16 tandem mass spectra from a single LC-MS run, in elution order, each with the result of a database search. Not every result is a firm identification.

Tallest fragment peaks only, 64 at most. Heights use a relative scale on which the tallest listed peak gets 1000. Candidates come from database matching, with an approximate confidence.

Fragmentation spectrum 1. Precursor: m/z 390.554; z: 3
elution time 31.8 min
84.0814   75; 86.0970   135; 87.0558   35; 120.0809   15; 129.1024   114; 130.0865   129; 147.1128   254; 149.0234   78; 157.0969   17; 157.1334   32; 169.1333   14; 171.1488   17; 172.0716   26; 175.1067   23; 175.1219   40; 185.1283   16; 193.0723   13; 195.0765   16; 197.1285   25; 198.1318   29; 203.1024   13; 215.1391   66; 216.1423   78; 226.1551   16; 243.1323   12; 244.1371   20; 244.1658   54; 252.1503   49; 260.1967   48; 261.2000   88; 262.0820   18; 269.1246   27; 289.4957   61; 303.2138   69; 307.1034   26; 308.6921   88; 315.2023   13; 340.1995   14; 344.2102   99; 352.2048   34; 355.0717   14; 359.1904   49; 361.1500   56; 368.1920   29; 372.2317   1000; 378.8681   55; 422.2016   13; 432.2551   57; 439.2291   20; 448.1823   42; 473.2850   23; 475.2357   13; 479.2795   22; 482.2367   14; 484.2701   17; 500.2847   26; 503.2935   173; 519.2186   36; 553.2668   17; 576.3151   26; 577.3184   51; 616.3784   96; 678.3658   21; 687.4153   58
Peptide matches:
* NPGNVALAEKR via the M+1 peak - confident, 99%
Ions assigned: {"y2": 303.2138, "y3": 432.2551, "y4": 503.2935, "y4++": 252.1503, "y5": 616.3784, "y5++": 308.6921, "y6": 687.4153, "y6++": 344.2102, "y9++": 479.2795, "y10+++": 352.2048, "b3": 269.1246, "b5": 482.2367, "b2-NH3": 195.0765, "a1": 87.0558, "internal-PGNV": 368.1920, "internal-PGNVA": 439.2291, "K-NH3 immonium": 84.0814, "L/I immonium": 86.0970}

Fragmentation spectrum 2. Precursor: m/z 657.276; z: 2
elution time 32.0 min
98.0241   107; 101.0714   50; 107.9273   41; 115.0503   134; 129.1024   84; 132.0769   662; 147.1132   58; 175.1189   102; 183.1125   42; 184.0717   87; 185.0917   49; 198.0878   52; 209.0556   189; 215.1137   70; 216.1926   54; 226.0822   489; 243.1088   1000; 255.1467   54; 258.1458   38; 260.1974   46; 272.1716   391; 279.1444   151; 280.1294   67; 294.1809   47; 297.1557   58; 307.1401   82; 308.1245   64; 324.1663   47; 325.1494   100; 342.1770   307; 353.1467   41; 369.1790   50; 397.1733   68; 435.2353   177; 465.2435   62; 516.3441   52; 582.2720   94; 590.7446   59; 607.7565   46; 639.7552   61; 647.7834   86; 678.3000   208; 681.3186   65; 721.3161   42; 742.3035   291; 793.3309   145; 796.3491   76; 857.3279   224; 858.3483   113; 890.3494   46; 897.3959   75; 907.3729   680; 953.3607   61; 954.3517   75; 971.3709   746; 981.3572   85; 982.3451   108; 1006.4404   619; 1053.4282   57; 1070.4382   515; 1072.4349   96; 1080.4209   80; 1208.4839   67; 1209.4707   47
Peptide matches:
* NQVNDC[+57.0215]M[+15.9949]YPR via the M+1 peak - confident, 99%
Ions assigned: {"y1": 175.1189, "y2": 272.1716, "y3": 435.2353, "y4": 582.2720, "y5": 742.3035, "y6": 857.3279, "y7": 971.3709, "y8": 1070.4382, "b2": 243.1088, "b3": 342.1770, "y2-NH3": 255.1467, "y5-CH4SO": 678.3000, "y6-CH4SO": 793.3309, "y7-CH4SO": 907.3729, "y7-H2O": 953.3607, "y7-NH3": 954.3517, "y8-CH4SO": 1006.4404, "y9-H2O++": 590.7446, "b2-NH3": 226.0822, "b3-H2O": 324.1663, "b3-NH3": 325.1494, "a2": 215.1137, "Q immonium": 101.0714}

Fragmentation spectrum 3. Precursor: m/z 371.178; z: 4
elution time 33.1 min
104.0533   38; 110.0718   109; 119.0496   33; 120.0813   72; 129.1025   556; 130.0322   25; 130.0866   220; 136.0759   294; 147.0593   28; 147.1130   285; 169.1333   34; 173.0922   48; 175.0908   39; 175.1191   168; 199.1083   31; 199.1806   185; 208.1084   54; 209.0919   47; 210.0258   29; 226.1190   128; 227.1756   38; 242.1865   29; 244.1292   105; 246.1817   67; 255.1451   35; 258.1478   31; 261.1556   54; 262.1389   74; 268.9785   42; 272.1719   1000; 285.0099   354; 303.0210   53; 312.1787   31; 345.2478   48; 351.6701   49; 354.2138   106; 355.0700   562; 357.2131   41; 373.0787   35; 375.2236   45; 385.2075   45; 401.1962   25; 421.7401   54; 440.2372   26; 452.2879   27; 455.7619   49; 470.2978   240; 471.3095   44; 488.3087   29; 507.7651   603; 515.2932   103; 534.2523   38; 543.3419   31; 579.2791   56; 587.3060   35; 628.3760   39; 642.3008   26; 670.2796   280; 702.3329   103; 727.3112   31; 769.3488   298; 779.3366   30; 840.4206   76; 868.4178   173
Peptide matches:
* WEKC[+57.0215]MEEIIDK via the M+1 peak - likely, 80%
Ions assigned: {"y1": 147.1130, "y2": 262.1389, "y3": 375.2236, "y4": 488.3087, "y1-H2O": 129.1025, "y1-NH3": 130.0866, "y2-H2O": 244.1292, "y3-H2O": 357.2131, "y4-H2O": 470.2978, "M immonium": 104.0533}

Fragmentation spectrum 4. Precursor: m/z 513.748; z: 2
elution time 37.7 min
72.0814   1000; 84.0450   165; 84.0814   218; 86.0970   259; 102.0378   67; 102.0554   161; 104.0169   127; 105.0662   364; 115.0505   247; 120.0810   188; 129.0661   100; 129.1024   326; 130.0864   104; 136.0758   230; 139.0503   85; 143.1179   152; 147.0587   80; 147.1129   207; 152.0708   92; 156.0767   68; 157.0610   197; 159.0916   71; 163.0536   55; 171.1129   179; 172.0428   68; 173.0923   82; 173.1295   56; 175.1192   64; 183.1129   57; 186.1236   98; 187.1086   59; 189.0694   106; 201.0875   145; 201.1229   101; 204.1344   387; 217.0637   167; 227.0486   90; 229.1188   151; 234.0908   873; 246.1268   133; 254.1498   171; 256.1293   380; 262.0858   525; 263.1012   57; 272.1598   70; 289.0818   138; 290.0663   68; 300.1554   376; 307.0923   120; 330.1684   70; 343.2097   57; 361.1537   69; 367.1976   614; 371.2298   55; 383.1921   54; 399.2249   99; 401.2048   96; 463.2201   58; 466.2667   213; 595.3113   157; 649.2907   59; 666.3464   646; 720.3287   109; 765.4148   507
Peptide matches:
* SC[+71.0371]VAEVYGK - likely, 75%
Ions assigned: {"y1": 147.1129, "y2": 204.1344, "y3": 367.1976, "y4": 466.2667, "y5": 595.3113, "y6": 666.3464, "y7": 765.4148, "b2": 262.0858, "b3": 361.1537, "y1-H2O": 129.1024, "y1-NH3": 130.0864, "y2-H2O": 186.1236, "y2-NH3": 187.1086, "a2": 234.0908, "internal-VA-CO": 143.1179, "internal-VA": 171.1129, "internal-AE-CO": 173.0923, "internal-AE": 201.0875, "internal-EV-CO": 201.1229, "internal-EV": 229.1188, "internal-VAE": 300.1554, "internal-VAEV": 399.2249, "internal-AEVY": 463.2201, "V immonium": 72.0814, "E-H2O immonium": 84.0450, "K-NH3 immonium": 84.0814, "E immonium": 102.0554, "Y immonium": 136.0758}

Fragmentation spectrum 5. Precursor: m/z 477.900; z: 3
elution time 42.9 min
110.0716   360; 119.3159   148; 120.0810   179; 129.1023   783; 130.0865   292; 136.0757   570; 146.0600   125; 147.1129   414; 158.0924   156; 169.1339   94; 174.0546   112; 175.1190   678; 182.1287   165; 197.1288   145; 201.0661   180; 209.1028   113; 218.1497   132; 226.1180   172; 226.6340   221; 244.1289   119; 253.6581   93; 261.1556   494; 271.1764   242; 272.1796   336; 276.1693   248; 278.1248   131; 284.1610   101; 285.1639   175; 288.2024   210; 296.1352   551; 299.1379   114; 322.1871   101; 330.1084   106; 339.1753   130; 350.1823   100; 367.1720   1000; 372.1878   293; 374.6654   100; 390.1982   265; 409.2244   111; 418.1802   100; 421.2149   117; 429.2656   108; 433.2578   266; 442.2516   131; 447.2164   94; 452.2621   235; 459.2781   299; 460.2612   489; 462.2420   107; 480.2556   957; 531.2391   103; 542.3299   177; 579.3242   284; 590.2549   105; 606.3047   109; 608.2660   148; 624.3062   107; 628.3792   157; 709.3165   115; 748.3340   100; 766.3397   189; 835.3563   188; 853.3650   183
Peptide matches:
* ASHALVSGTW[+31.9898]ENK - probable, 90%
Ions assigned: {"y1": 147.1129, "y2": 261.1556, "y3": 390.1982, "y4": 608.2660, "y5": 709.3165, "y6": 766.3397, "y7": 853.3650, "b3": 296.1352, "b4": 367.1720, "b5": 480.2556, "b6": 579.3242, "y1-H2O": 129.1023, "y1-NH3": 130.0865, "y2-NH3": 244.1289, "y3-H2O": 372.1878, "y4-H2O": 590.2549, "y6-H2O++": 374.6654, "y7-H2O": 835.3563, "y7-H2O++": 418.1802, "b3-H2O": 278.1248, "b5-H2O": 462.2420, "a4": 339.1753, "a5": 452.2621, "internal-HA": 209.1028, "internal-HAL": 322.1871, "H immonium": 110.0716}

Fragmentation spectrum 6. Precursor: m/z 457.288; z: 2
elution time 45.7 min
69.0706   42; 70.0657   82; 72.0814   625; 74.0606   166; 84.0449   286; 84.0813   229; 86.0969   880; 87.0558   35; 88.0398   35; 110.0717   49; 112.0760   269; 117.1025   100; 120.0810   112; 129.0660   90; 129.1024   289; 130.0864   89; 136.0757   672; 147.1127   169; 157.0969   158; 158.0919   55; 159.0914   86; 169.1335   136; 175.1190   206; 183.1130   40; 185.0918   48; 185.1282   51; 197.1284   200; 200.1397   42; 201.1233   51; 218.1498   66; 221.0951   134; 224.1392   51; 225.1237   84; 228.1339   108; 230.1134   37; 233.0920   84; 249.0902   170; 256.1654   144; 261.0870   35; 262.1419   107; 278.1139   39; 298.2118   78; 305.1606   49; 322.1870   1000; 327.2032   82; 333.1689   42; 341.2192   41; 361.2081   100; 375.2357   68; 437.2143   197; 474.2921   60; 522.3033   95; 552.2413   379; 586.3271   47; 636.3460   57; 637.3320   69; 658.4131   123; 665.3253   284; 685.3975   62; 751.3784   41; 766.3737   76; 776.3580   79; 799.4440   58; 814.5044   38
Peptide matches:
* VK[+27.9949]AIIVDK - likely, 65%
* [+27.9949]-VKAIIVDK - unlikely, 10%
Ions assigned, assuming the first: {"y1": 147.1127, "y2": 262.1419, "y3": 361.2081, "y4": 474.2921, "y6": 658.4131, "y7": 814.5044, "b2": 256.1654, "b3": 327.2032, "y1-H2O": 129.1024, "y1-NH3": 130.0864, "b7-H2O++": 375.2357, "internal-AII": 298.2118, "internal-K[+27.9949]AI": 341.2192, "V immonium": 72.0814, "K-NH3 immonium": 84.0813, "L/I immonium": 86.0969, "D immonium": 88.0398}

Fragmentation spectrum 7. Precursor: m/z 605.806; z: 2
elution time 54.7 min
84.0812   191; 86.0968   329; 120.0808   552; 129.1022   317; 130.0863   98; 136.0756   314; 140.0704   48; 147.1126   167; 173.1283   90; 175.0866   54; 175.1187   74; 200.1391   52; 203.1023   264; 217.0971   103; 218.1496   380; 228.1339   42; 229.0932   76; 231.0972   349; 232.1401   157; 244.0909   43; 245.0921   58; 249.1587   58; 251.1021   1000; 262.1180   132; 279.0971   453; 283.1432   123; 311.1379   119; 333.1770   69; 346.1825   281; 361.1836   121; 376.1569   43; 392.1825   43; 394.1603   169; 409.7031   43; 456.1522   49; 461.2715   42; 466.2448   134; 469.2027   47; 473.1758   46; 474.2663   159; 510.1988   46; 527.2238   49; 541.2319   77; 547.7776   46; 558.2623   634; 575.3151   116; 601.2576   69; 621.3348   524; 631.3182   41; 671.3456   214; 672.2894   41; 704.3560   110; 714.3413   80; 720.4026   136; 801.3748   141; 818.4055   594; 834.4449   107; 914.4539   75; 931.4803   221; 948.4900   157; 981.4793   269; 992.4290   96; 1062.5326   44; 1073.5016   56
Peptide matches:
* FNNNVFIEGR via the M+1 peak - confident, 99%
Ions assigned: {"y1": 175.1187, "y2": 232.1401, "y3": 361.1836, "y4": 474.2663, "y5": 621.3348, "y6": 720.4026, "y7": 834.4449, "y8": 948.4900, "y9": 1062.5326, "b2": 262.1180, "b3": 376.1569, "b2-NH3": 245.0921, "b4-NH3": 473.1758, "L/I immonium": 86.0968, "F immonium": 120.0808}

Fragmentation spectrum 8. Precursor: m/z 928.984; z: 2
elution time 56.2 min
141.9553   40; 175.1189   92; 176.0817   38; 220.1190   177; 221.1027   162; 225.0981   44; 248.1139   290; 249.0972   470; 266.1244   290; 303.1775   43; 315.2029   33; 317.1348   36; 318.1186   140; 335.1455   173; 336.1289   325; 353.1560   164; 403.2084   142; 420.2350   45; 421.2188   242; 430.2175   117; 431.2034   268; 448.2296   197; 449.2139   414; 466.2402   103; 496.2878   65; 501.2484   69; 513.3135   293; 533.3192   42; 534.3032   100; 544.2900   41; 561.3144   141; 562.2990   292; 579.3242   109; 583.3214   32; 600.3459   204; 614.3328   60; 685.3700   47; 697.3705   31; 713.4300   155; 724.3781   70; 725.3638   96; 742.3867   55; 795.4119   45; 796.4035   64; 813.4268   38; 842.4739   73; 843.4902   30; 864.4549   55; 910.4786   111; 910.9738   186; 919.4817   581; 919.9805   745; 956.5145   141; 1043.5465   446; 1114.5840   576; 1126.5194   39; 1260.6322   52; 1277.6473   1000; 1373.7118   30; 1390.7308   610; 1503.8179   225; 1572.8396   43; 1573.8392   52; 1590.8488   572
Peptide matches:
* QHSIIYASNELSPIQR via the M+1 peak - confident, 99%
Ions assigned: {"y1": 175.1189, "y2": 303.1775, "y4": 513.3135, "y5": 600.3459, "y6": 713.4300, "y7": 842.4739, "y8": 956.5145, "y9": 1043.5465, "y10": 1114.5840, "y11": 1277.6473, "y12": 1390.7308, "y13": 1503.8179, "y14": 1590.8488, "y15++": 864.4549, "b2": 266.1244, "b3": 353.1560, "b4": 466.2402, "b5": 579.3242, "b6": 742.3867, "b7": 813.4268, "y4-NH3": 496.2878, "y5-NH3": 583.3214, "y12-NH3": 1373.7118, "y14-H2O": 1572.8396, "b2-H2O": 248.1139, "b2-NH3": 249.0972, "b3-H2O": 335.1455, "b3-NH3": 336.1289, "b4-H2O": 448.2296, "b4-NH3": 449.2139, "b5-H2O": 561.3144, "b5-NH3": 562.2990, "b6-H2O": 724.3781, "b6-NH3": 725.3638, "b7-H2O": 795.4119, "b7-NH3": 796.4035, "b10-NH3": 1126.5194, "precursor-H2O++": 919.4817, "precursor-NH3++": 919.9805, "internal-HS": 225.0981, "y14-H2O M+1": 1573.8392}

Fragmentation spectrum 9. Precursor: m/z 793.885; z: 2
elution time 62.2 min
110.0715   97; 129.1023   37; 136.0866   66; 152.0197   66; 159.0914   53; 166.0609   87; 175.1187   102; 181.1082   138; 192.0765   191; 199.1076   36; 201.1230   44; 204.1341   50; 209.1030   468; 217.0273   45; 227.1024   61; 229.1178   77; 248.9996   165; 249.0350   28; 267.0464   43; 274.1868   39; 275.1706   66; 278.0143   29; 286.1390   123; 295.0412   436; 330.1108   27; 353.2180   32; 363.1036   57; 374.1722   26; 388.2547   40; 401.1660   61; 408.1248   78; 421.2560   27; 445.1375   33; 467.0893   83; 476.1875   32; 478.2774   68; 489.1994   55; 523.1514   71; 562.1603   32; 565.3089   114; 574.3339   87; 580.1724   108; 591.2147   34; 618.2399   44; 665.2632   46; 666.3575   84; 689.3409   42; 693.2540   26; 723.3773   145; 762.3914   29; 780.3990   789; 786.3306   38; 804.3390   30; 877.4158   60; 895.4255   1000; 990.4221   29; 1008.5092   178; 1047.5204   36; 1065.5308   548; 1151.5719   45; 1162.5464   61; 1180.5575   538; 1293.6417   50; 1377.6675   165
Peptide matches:
* AHPEFDESVWLAGK via the M+1 peak - likely, 80%
Ions assigned: {"y2": 204.1341, "y3": 275.1706, "y4": 388.2547, "y5": 574.3339, "y10": 1151.5719, "y12": 1377.6675, "y12++": 689.3409, "b2": 209.1030, "y1-H2O": 129.1023, "a2": 181.1082, "H immonium": 110.0715, "W immonium": 159.0914}

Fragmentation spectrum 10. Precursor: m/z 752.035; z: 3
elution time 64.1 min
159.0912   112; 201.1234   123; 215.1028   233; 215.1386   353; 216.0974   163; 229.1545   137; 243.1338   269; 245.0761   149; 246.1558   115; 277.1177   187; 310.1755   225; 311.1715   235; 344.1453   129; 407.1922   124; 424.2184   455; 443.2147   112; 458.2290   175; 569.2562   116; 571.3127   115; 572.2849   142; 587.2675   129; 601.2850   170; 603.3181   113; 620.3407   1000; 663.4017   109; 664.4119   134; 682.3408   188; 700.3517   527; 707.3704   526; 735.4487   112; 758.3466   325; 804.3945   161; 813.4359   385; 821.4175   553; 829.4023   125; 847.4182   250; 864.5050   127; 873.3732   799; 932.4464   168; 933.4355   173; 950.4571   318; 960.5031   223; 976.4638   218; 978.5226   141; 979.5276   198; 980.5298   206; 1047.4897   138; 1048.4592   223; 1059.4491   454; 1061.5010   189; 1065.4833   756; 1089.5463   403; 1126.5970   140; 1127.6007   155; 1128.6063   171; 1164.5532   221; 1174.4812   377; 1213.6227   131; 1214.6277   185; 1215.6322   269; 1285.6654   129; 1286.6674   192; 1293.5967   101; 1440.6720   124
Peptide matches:
* IEDDKVIFEVDENSPVNYK via the M+1 peak - confident, 99%
Ions assigned: {"y2": 310.1755, "y3": 424.2184, "y5": 620.3407, "y6": 707.3704, "y7": 821.4175, "y8": 950.4571, "y9": 1065.4833, "y10": 1164.5532, "y11": 1293.5967, "y12": 1440.6720, "b2": 243.1338, "b5": 601.2850, "b6": 700.3517, "b7": 813.4359, "b8": 960.5031, "b9": 1089.5463, "y3-NH3": 407.1922, "y5-NH3": 603.3181, "y7-NH3": 804.3945, "y8-H2O": 932.4464, "y8-NH3": 933.4355, "y9-NH3": 1048.4592, "y18-H2O++": 1061.5010, "b6-H2O": 682.3408, "a2": 215.1386, "internal-VD": 215.1028, "internal-ED": 245.0761, "internal-FE": 277.1177, "internal-PVN": 311.1715, "internal-EVD": 344.1453}

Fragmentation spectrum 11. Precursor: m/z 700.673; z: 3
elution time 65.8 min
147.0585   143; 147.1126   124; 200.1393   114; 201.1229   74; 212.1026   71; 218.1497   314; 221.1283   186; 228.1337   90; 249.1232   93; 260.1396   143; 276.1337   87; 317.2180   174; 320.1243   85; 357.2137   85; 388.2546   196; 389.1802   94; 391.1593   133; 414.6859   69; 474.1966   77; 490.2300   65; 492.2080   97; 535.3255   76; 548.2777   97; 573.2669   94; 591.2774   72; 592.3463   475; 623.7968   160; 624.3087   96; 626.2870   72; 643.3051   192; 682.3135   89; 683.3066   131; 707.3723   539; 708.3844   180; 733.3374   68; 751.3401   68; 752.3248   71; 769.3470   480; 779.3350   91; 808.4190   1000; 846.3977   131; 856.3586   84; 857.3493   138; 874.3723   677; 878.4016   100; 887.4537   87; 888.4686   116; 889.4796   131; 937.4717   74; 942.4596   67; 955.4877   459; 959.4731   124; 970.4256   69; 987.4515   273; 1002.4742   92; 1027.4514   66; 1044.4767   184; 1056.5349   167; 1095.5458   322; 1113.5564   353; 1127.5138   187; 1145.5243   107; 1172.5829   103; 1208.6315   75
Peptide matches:
* KLDNGDGC[+71.0371]LGTFTDGFAVAK - likely, 75%
Ions assigned: {"y1": 147.1126, "y2": 218.1497, "y3": 317.2180, "y4": 388.2546, "y5": 535.3255, "y6": 592.3463, "y7": 707.3723, "y8": 808.4190, "y9": 955.4877, "y10": 1056.5349, "y11": 1113.5564, "b3": 357.2137, "b6": 643.3051, "b8": 874.3723, "b9": 987.4515, "b10": 1044.4767, "b11": 1145.5243, "b11++": 573.2669, "y2-H2O": 200.1393, "y2-NH3": 201.1229, "y9-H2O": 937.4717, "y11-H2O": 1095.5458, "y11-H2O++": 548.2777, "y12-H2O": 1208.6315, "b7-H2O": 682.3135, "b8-H2O": 856.3586, "b8-NH3": 857.3493, "b9-NH3": 970.4256, "b10-NH3": 1027.4514, "b11-H2O": 1127.5138, "internal-TF-CO": 221.1283, "internal-TF": 249.1232, "internal-GFA": 276.1337, "internal-DGF": 320.1243, "internal-DGFA": 391.1593}

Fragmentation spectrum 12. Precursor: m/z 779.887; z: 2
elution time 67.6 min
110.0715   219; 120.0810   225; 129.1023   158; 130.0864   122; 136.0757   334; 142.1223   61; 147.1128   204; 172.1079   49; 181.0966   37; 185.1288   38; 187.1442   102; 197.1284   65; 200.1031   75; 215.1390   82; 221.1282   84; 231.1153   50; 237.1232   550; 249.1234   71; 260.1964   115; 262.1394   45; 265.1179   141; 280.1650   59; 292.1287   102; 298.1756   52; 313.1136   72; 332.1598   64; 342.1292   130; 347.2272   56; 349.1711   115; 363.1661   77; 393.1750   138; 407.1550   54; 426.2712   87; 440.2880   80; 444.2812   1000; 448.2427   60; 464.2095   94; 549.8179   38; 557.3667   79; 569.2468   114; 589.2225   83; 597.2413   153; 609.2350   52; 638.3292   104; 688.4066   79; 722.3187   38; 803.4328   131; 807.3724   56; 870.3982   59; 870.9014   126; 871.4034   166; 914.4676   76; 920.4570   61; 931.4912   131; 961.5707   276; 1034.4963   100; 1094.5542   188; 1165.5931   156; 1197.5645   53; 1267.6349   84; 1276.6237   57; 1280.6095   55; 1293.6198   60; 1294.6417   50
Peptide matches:
* TYQAYQDMIPSLK via the M+1 peak - confident, 99%
Ions assigned: {"y1": 147.1128, "y2": 260.1964, "y3": 347.2272, "y4": 444.2812, "y5": 557.3667, "y6": 688.4066, "y7": 803.4328, "y8": 931.4912, "y9": 1094.5542, "y10": 1165.5931, "b2": 265.1179, "b3": 393.1750, "b4": 464.2095, "y1-H2O": 129.1023, "y1-NH3": 130.0864, "y4-H2O": 426.2712, "y8-NH3": 914.4676, "y11-NH3": 1276.6237, "y11-H2O++": 638.3292, "a2": 237.1232, "internal-QA-CO": 172.1079, "internal-QA": 200.1031, "internal-IPS-H2O": 280.1650, "internal-YQ": 292.1287, "internal-IPS": 298.1756, "internal-YQA": 363.1661, "internal-YQD": 407.1550, "Y immonium": 136.0757}

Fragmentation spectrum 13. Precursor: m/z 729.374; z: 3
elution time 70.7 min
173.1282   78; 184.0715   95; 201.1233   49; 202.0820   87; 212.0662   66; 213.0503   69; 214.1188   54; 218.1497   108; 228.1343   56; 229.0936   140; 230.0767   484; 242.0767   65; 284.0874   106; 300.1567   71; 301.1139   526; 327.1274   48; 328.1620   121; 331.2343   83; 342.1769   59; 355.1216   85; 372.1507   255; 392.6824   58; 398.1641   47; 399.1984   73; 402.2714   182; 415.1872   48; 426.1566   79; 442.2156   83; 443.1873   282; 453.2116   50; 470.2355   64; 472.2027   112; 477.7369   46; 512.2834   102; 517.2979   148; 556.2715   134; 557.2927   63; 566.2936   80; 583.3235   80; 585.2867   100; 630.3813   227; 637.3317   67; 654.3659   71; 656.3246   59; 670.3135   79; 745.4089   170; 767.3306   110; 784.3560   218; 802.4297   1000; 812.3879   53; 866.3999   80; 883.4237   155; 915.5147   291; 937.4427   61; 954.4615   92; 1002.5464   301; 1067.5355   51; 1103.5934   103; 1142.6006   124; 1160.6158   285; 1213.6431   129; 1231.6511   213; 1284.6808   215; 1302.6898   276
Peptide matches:
* NDAAAINNVAAGTSLGDIDALAK via the M+1 peak - confident, 99%
Ions assigned: {"y2": 218.1497, "y3": 331.2343, "y4": 402.2714, "y5": 517.2979, "y6": 630.3813, "y7": 745.4089, "y8": 802.4297, "y9": 915.5147, "y10": 1002.5464, "y11": 1103.5934, "y12": 1160.6158, "y13": 1231.6511, "y14": 1302.6898, "b2": 230.0767, "b3": 301.1139, "b4": 372.1507, "b5": 443.1873, "b6": 556.2715, "b7": 670.3135, "b8": 784.3560, "b9": 883.4237, "b10": 954.4615, "y2-NH3": 201.1233, "y12-H2O": 1142.6006, "y13-H2O": 1213.6431, "y14-H2O": 1284.6808, "b2-H2O": 212.0662, "b2-NH3": 213.0503, "b3-NH3": 284.0874, "b4-NH3": 355.1216, "b5-NH3": 426.1566, "b8-NH3": 767.3306, "b9-NH3": 866.3999, "b10-NH3": 937.4427, "a2": 202.0820, "internal-NV": 214.1188, "internal-IN": 228.1343, "internal-NN": 229.0936, "internal-IDA": 300.1567, "internal-NNV": 328.1620, "internal-INN": 342.1769, "internal-NNVA": 399.1984}

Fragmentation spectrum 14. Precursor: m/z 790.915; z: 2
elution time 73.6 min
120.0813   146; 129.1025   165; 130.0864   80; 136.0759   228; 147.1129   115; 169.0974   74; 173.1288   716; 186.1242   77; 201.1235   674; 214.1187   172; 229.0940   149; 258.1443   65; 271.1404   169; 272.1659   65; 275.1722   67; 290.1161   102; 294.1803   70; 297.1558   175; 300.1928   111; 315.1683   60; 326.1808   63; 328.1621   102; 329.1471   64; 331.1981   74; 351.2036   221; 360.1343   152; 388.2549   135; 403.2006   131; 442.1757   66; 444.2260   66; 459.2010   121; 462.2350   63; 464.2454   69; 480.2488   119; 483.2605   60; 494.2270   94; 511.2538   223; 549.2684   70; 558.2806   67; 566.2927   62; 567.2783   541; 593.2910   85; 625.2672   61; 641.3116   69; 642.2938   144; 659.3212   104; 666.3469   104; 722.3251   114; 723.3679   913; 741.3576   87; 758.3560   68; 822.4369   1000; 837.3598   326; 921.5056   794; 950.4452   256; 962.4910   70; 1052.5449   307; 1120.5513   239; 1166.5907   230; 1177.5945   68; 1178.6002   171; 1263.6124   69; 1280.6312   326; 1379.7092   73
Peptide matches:
* SLVNNMVVGVSEGFK via the M+1 peak - confident, 99%
Ions assigned: {"y1": 147.1129, "y2": 294.1803, "y3": 351.2036, "y4": 480.2488, "y5": 567.2783, "y6": 666.3469, "y7": 723.3679, "y8": 822.4369, "y9": 921.5056, "y10": 1052.5449, "y11": 1166.5907, "y12": 1280.6312, "y13": 1379.7092, "b2": 201.1235, "b3": 300.1928, "b6": 659.3212, "y1-H2O": 129.1025, "y1-NH3": 130.0864, "y4-H2O": 462.2350, "y5-H2O": 549.2684, "y12-NH3": 1263.6124, "b5-NH3": 511.2538, "b6-H2O": 641.3116, "b6-NH3": 642.2938, "b7-NH3": 741.3576, "a2": 173.1288, "internal-VN-CO": 186.1242, "internal-VN": 214.1187, "internal-NN": 229.0940, "internal-VNN": 328.1621, "internal-NNM": 360.1343, "internal-NMVV": 444.2260, "internal-VNNM": 459.2010, "F immonium": 120.0813}

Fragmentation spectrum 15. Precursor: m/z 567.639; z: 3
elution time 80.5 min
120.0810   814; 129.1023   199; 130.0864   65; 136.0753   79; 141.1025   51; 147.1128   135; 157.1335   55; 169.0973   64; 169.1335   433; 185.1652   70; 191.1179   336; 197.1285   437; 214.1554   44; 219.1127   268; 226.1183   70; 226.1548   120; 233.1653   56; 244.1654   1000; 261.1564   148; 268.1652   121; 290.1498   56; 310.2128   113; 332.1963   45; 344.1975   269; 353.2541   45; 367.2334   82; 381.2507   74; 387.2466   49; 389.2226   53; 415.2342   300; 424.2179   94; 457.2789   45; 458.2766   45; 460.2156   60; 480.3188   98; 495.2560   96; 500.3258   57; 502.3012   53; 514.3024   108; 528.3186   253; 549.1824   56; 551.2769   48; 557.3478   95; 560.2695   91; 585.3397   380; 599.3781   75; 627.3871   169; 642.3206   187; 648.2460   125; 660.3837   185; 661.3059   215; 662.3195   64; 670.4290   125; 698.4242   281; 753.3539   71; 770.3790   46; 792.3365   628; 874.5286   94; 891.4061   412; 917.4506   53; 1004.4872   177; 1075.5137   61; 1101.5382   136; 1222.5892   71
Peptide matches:
* AFAPVLPSFQFAYNK via the M+1 peak - probable, 90%
Ions assigned: {"y1": 147.1128, "y2": 261.1564, "y3": 424.2179, "y4": 495.2560, "y5": 642.3206, "y6": 770.3790, "y7": 917.4506, "y8": 1004.4872, "y9": 1101.5382, "y9++": 551.2769, "b2": 219.1127, "b3": 290.1498, "y1-H2O": 129.1023, "y1-NH3": 130.0864, "y6-NH3": 753.3539, "a2": 191.1179, "internal-APV": 268.1652, "internal-PVL": 310.2128, "internal-APVL": 381.2507, "internal-FAPV": 415.2342, "internal-PSFQ": 460.2156, "F immonium": 120.0810, "Y immonium": 136.0753}

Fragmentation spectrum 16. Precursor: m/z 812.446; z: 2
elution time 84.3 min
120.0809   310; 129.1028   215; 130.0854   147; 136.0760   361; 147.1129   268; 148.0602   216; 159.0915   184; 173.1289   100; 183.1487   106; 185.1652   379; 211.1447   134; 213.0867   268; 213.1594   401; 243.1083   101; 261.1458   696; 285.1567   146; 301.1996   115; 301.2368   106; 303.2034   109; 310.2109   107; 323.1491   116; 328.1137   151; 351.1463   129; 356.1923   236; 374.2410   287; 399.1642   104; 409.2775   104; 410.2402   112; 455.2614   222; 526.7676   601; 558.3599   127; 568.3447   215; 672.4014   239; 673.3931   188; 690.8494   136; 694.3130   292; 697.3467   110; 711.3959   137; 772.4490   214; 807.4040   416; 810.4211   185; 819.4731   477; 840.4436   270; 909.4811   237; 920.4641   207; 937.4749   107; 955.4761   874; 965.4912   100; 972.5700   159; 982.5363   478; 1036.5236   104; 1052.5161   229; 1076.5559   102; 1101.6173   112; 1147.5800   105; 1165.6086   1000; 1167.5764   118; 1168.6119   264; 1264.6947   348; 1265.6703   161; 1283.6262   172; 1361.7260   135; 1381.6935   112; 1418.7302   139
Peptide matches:
* VGQAVLE[+14.0157]EDPLVVIE - likely, 70%
* VGQAVLEE[+14.0157]DPLVVIE - unlikely, 20%
Ions assigned, assuming the first: {"y1": 148.0602, "y2": 261.1458, "b3": 285.1567, "b4": 356.1923, "b5": 455.2614, "b6": 568.3447, "b7": 711.3959, "b8": 840.4436, "b9": 955.4761, "b10": 1052.5161, "b11": 1165.6086, "b12": 1264.6947, "b9-H2O": 937.4749, "b11-H2O": 1147.5800, "a2": 129.1028, "internal-PLV": 310.2109, "internal-PLVV": 409.2775}

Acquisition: Origin (species): Segatella baroniae B14. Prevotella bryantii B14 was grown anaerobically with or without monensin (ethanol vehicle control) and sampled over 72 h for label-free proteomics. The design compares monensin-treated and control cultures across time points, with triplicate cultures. Experimental condition: strain: B14; material: cells; medium: M2-B. Digestion protease: trypsin. Acquisition details: instrument Q Exactive HF, fragmentation HCD.